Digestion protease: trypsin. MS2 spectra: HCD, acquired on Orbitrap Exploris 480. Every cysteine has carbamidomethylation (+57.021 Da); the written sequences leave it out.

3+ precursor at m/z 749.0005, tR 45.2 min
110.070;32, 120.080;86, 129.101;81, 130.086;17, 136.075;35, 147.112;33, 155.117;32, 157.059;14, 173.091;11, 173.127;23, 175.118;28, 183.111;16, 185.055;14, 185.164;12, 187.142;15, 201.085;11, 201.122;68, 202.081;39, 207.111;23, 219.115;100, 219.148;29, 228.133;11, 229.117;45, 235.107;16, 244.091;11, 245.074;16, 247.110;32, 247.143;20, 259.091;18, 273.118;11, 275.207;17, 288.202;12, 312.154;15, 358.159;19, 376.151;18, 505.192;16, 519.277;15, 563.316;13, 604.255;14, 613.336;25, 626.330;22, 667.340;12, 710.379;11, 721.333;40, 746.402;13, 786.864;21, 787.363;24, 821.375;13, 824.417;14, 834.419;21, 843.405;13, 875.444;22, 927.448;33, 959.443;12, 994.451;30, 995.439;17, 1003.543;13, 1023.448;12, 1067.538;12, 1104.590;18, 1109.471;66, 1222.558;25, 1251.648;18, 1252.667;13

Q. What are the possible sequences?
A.
- M[Oxidation]VEEVFSNAIDCLSDEDKK, 0.99

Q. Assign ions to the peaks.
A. 219.12 is a2+, 120.08 is immonium F, 129.10 is y1-H2O+, 1109.47 is y9+, 721.33 is y6+, 147.11 is y1+, 247.11 is b2+, 994.45 is y8+, 1222.56 is y10+, 834.42 is y7+, 358.16 is int VEE, 376.15 is b3+, 130.09 is y1-NH3+, 275.21 is y2+, 505.19 is b4+, 183.11 is b2-CH4SO+, 312.15 is b3-CH4SO+, 519.28 is y4+, 604.26 is b5+, 821.38 is y14++, 1023.45 is b9+, 959.44 is b9-CH4SO+, 273.12 is int SNA